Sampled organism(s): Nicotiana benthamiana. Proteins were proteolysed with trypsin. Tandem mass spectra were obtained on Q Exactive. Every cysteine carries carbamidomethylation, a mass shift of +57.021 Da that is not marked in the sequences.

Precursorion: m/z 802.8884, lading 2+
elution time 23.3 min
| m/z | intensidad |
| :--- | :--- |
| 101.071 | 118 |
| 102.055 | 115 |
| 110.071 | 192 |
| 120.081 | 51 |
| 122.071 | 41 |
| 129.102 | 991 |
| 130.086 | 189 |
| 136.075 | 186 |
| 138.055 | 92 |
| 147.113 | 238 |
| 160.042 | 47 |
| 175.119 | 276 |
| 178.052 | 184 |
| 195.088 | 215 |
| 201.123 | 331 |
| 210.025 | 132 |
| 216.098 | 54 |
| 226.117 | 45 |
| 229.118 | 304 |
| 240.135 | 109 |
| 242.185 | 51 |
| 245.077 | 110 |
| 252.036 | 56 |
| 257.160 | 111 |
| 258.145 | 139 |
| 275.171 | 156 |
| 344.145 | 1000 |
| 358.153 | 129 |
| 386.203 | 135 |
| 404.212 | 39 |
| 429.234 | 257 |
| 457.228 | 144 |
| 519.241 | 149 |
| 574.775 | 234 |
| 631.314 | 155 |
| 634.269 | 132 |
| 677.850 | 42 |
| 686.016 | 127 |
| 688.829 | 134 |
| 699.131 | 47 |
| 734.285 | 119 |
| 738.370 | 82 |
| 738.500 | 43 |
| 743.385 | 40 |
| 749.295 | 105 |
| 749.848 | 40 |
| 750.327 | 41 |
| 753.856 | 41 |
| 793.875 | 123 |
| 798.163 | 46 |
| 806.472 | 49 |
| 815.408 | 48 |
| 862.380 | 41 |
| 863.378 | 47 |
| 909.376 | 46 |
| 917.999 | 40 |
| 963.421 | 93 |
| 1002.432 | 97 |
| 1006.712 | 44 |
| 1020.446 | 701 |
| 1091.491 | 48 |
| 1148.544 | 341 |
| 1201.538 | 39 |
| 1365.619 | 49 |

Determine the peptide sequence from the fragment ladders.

The precursor, m/z 802.8884 with charge state 2+, has neutral mass 1603.762 Da.

Reading from the C-terminal end, the y series starts at water plus a proton (19.018):
y1 147.113: +128.095 = K
y2 275.171: +128.058 = Q
y3 404.212: +129.041 = E
y4 519.241: +115.029 = D
y5 634.269: +115.028 = D
y6 749.295: +115.026 = D
y7 862.380: +113.085 = L/I
y8 963.421: +101.041 = T
y9 1020.446: +57.025 = G
y10 1148.544: +128.098 = K
Last y ion to MH+: 456.23 = an unresolved gap

b ions, from the N-terminus, starting at a proton (1.007):
b2 229.118: +228.111 = a gap consistent with D + L/I, or E + V, or M + P
b3 344.145: +115.027 = D
b4 457.228: +113.083 = L/I
b ion 743.385: +286.157 = an unresolved gap
b ion 1201.538: +458.153 = an unresolved gap
From: last b ion; to: whole peptide (MH+ - H2O); difference: 385.22 = an unresolved gap

So far the sequence reads [228.111]DLKGTLDDDEQK, with masses in place of the unread parts. Mass does not tell L from I, so L stands for either.

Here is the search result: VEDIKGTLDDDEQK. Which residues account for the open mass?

Gap 228.111 -> VE (228.111)
Calculated mass 1603.758 Da; observed 1603.762 Da.

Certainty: 0.99
Ion assignments:
101.071 imm(Q)
102.055 imm(E)
129.102 y1-H2O
130.086 y1-NH3
147.113 y1
201.123 a2
229.118 b2
242.185 internal IK
245.077 internal ED
257.160 y2-H2O
258.145 y2-NH3
275.171 y2
344.145 b3
386.203 y3-H2O
404.212 y3
429.234 a4
457.228 b4
519.241 y4
574.775 y10++
631.314 y11++
634.269 y5
688.829 y12++
743.385 b7
749.295 y6
793.875 precursor-H2O++
862.380 y7
963.421 y8
1002.432 y9-H2O
1020.446 y9
1148.544 y10
1201.538 b11